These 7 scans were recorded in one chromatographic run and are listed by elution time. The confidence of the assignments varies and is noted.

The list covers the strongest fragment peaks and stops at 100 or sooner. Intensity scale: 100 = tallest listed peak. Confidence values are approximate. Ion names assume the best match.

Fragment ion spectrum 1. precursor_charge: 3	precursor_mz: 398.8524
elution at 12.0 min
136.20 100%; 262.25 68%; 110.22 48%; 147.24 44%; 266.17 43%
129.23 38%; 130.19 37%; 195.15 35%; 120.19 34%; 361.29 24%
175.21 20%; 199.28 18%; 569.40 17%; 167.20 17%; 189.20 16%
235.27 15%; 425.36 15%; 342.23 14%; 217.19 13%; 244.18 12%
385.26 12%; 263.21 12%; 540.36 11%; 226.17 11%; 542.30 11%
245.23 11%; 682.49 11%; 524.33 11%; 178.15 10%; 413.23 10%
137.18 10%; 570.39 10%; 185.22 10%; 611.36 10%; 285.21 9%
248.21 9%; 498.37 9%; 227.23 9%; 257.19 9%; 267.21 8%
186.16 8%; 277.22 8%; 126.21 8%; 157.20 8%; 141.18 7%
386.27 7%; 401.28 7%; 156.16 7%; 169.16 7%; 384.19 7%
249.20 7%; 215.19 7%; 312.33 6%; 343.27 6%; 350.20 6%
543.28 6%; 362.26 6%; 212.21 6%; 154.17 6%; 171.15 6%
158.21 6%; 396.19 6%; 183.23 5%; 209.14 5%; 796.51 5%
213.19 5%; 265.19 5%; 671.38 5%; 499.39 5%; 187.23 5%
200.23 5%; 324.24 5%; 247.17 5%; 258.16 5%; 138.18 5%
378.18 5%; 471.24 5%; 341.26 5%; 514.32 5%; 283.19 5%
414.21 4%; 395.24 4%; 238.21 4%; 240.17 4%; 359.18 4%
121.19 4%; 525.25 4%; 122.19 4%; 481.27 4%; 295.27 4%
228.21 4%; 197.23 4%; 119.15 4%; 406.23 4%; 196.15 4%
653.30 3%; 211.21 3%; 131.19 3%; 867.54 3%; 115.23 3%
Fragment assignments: no assignments
Top hit: no reliable match

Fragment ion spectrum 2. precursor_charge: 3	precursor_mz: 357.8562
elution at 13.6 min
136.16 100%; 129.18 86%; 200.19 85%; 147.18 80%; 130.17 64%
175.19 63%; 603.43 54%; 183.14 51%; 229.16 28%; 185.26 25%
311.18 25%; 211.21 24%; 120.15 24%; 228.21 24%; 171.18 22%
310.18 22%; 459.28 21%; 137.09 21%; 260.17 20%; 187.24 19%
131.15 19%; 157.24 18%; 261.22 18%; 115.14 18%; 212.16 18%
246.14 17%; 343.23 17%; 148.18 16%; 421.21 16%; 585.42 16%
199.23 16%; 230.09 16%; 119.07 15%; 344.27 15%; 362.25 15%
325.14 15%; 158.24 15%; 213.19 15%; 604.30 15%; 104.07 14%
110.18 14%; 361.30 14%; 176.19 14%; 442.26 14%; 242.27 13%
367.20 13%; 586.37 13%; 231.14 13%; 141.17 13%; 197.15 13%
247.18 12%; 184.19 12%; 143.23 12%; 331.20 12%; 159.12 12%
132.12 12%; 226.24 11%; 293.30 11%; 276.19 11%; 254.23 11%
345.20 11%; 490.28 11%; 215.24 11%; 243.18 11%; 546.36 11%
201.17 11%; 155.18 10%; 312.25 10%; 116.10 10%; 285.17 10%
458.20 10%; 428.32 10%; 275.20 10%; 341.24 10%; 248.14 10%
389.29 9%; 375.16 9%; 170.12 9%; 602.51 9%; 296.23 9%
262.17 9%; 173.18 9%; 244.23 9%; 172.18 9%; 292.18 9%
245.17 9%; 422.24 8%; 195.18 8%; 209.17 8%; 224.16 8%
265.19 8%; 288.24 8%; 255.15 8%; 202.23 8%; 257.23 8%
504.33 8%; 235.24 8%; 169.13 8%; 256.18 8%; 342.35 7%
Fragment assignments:
ion	m/z
y1	175.19
b4 or y4	458.20
Top hit: [+42.0106]-QESARVSPR (about even)

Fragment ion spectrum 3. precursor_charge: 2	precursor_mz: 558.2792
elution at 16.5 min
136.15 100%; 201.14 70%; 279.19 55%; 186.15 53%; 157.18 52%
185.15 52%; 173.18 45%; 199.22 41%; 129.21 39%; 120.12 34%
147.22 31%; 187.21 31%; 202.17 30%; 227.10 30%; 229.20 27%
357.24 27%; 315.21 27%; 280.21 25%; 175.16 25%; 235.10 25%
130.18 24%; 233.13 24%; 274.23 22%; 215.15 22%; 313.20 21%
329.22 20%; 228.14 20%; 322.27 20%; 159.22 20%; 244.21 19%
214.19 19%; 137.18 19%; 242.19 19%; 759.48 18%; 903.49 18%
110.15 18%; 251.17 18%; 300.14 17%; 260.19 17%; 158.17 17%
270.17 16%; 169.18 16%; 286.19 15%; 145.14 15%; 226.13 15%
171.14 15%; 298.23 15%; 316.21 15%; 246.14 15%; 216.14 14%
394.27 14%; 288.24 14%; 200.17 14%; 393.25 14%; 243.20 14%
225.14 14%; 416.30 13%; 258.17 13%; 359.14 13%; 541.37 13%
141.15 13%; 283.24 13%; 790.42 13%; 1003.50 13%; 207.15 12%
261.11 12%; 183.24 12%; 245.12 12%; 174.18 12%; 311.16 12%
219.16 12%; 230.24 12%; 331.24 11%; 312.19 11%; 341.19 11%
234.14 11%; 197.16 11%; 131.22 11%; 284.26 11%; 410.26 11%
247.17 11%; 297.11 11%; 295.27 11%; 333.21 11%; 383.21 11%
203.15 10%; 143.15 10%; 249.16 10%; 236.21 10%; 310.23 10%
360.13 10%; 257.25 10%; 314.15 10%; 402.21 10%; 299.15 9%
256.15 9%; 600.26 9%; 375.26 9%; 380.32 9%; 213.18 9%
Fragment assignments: no assignments
Top hit: no confident match

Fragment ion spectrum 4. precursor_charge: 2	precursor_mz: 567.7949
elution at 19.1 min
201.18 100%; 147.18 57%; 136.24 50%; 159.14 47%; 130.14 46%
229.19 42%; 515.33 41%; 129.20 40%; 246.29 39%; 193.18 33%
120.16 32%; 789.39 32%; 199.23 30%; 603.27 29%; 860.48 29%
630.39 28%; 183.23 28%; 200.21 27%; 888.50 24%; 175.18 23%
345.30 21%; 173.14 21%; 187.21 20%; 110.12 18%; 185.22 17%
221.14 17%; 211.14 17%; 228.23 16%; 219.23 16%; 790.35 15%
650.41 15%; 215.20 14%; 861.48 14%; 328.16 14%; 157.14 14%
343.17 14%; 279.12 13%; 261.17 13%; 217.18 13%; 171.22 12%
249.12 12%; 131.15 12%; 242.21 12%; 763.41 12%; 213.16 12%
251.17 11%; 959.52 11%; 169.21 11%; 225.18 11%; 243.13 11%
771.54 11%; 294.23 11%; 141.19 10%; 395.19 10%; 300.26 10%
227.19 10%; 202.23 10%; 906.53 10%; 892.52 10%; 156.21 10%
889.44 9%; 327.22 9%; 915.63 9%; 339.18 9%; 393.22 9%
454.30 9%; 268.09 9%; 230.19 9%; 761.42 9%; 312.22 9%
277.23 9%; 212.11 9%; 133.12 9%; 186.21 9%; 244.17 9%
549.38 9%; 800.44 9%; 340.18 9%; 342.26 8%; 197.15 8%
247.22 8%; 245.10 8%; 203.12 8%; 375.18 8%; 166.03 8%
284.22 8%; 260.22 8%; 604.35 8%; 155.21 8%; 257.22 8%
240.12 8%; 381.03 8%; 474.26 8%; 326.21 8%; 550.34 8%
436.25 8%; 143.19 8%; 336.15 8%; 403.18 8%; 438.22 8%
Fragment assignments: no assignments
Top hit: not identified

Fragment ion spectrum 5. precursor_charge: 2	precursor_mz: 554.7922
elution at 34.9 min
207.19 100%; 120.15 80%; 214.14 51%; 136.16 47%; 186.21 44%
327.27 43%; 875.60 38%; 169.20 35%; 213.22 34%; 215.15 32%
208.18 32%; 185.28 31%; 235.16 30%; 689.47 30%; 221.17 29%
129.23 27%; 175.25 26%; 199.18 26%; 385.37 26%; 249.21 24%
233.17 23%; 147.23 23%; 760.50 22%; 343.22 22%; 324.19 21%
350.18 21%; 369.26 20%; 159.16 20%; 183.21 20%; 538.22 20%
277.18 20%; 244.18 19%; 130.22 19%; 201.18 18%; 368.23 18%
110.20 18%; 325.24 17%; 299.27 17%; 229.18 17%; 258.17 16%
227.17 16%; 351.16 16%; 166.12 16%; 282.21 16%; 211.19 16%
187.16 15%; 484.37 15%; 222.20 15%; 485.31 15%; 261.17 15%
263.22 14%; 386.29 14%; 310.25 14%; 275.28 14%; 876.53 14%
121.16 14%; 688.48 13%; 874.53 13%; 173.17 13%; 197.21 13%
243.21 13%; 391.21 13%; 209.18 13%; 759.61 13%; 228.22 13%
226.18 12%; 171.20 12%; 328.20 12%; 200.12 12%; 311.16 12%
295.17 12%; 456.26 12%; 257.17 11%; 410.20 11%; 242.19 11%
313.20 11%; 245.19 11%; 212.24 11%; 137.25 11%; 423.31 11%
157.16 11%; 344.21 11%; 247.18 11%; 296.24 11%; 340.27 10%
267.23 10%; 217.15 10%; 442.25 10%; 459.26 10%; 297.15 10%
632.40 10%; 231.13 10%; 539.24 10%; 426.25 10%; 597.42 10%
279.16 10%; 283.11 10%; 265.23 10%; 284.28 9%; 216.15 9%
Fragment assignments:
ion	m/z
immonium F	120.15
y1-H2O	157.16
y1	175.25
a2	207.19
b2-H2O	217.15
b2	235.16
b3	350.18
y3	385.37
y4	484.37
y6	688.48
y7	759.61
y8	874.53
Top hit: SFDAGFVPLR (more likely than not)

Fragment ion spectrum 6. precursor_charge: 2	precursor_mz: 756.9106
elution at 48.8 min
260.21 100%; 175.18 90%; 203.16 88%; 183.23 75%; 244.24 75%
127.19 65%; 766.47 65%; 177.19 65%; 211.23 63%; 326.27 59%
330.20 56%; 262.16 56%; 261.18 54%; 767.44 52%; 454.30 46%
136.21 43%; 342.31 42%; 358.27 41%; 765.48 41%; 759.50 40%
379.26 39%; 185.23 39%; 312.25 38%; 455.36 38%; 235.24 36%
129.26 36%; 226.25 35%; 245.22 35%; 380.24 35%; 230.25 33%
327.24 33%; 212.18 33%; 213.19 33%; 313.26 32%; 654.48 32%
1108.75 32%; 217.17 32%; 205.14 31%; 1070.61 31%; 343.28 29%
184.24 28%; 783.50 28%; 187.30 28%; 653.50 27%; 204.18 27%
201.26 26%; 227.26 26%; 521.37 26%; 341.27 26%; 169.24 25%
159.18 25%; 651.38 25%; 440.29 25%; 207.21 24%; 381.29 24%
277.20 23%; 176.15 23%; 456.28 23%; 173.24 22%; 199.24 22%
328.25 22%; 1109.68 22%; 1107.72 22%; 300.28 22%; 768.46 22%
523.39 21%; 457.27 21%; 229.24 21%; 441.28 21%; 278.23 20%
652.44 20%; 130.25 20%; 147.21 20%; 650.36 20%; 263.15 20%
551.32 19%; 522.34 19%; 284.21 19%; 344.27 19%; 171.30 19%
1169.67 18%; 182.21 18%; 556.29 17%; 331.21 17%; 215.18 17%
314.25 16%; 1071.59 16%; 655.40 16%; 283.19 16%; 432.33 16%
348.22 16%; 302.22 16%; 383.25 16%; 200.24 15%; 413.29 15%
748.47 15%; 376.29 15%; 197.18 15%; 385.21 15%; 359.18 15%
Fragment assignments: no assignments
Top hit: not identified

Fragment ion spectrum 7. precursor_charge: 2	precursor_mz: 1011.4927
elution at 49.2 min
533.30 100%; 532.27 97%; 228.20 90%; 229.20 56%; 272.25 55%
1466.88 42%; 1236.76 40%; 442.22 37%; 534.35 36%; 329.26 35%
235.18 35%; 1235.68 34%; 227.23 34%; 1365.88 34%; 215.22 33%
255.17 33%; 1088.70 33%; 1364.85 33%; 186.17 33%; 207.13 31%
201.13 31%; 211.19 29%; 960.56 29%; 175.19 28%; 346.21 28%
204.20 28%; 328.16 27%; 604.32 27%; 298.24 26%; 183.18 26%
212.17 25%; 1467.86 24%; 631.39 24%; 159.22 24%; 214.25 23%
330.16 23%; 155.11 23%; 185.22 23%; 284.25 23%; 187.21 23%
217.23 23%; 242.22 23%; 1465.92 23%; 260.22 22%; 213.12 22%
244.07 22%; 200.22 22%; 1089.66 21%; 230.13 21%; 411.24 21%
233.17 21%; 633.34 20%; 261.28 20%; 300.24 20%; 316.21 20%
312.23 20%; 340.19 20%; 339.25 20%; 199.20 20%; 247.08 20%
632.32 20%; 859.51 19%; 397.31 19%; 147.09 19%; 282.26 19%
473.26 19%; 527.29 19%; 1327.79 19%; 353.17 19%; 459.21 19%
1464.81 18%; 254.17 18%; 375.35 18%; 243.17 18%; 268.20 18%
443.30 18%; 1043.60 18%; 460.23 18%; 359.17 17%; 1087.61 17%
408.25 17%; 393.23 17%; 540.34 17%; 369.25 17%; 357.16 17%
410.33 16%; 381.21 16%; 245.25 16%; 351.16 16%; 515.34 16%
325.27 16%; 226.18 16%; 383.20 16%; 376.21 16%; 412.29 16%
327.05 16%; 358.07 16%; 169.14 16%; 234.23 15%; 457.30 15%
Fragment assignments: no assignments
Top hit: none found

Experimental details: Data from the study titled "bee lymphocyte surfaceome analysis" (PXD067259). Taxonomy: Apis mellifera. enzyme=trypsin. The instrument in this experiment was Orbitrap Exploris 240; ions were fragmented by HCD. Expect fragment mass errors of up to 0.5 m/z.